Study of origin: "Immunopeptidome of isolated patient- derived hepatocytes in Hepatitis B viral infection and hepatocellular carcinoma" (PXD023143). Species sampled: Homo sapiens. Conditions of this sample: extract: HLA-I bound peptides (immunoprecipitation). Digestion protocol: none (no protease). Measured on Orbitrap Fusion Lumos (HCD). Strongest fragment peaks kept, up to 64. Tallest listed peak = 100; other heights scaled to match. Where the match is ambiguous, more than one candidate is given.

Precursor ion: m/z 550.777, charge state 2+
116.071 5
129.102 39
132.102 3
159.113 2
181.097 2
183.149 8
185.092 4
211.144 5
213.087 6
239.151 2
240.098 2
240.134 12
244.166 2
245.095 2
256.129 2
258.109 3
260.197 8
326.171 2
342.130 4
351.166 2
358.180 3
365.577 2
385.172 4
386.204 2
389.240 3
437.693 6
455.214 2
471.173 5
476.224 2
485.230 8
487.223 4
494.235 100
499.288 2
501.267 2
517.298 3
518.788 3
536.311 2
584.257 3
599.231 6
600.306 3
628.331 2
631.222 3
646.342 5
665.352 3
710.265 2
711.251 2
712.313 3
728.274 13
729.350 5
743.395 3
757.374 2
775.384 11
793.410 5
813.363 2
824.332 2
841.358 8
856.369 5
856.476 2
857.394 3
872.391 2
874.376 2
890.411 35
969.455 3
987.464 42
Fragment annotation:
mz,ion
132.102,y1
183.149,a2
185.092,internal PD-CO
211.144,b2
213.087,internal PD
240.098,internal EQ-H2O
258.109,internal EQ
260.197,y2
326.171,b3
342.130,internal PDE
386.204,internal QEK
389.240,y3
455.214,b4
471.173,internal PDEE
476.224,b8-H2O(2+)
485.230,b8(2+)
494.235,y8(2+)
499.288,y4-H2O
517.298,y4
584.257,b5
599.231,internal PDEEQ
628.331,y5-H2O
646.342,y5
712.313,b6
728.274,internal PDEEQE
757.374,y6-H2O
775.384,y6
813.363,a7
824.332,b7-NH3
841.358,b7
890.411,y7
969.455,b8
987.464,y8
Putative peptide: LPDEEQEKL 99%
Modifications: none
Share of listed intensity explained: 69%
From protein: Ribosomal biogenesis protein LAS1L (LAS1L, Q9Y4W2)
Protein's organism: Homo sapiens
Precursor neutral mass: 1099.539 Da
Residues the ladder does not order: none